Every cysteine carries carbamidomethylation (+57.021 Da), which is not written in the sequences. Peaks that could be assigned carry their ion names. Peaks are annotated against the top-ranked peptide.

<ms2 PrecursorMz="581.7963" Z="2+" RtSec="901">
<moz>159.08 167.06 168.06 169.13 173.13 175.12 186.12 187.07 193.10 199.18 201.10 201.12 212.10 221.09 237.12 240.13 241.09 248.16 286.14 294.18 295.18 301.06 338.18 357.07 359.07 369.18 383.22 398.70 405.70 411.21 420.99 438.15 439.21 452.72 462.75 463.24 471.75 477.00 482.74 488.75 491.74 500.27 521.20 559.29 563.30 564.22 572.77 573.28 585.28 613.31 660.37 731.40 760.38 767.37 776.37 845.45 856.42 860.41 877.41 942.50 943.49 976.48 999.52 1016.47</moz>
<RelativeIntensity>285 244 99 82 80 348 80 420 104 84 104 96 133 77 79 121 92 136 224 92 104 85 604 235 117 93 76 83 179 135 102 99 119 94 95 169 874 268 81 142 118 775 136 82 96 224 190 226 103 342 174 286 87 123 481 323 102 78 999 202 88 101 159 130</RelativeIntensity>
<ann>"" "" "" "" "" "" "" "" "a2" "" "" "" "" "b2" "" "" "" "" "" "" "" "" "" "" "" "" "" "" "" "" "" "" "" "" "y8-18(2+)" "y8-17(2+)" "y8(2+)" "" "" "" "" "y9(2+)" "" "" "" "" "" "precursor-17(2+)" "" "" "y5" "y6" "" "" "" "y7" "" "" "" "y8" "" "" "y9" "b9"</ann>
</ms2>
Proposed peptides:
* YGPNAERIDK: firm
Modified residues: none | Elemental formula: C50H79N15O17 | Mass error: +0.2 ppm | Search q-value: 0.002 | Residues whose order the peaks leave open: E6-D9

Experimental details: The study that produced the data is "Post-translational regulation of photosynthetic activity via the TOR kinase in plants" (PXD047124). Material from Nicotiana benthamiana was analysed. Digestion: trypsin. Instrument and fragmentation method: Q Exactive, HCD.